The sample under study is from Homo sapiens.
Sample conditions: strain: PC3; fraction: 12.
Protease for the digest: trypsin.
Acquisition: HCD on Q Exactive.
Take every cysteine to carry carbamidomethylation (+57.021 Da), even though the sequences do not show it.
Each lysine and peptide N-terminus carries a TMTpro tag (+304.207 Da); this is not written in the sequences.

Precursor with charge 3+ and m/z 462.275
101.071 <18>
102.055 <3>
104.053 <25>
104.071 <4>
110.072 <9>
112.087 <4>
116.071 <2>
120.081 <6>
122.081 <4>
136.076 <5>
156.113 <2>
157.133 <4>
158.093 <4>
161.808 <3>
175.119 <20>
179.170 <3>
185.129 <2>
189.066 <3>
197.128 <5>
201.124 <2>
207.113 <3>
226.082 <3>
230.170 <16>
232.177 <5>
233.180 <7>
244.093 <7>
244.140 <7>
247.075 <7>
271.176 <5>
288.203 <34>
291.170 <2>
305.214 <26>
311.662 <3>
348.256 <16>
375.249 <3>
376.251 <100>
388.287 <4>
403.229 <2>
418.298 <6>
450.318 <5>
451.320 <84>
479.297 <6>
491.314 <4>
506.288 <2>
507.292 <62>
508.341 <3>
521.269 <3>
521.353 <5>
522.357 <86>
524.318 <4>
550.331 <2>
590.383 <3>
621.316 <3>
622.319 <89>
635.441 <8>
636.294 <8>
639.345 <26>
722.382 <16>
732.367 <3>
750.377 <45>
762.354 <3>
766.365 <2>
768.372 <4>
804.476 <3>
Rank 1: AMDQLAK
Assignment confidence: 0.98
Alternatives: n/a
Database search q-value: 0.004; Source protein: Adipogenesis regulatory factor (ADIRF, Q15847); Location: 42-48; Neutral mass: 1383.803 Da
Marked peaks:
- Q immonium, 101.071
- M immonium, 104.053
- int LA-CO, 157.133
- int LA, 185.129
- int DQ, 244.093
- int MD, 247.075
- whole tag, 305.214
- a1, 348.256
- b1, 376.251
- y1, 451.320
- a2, 479.297
- b2, 507.292
- y2, 522.357
- b3, 622.319
- y3, 635.441
- a4, 722.382
- b4-H2O, 732.367
- b4, 750.377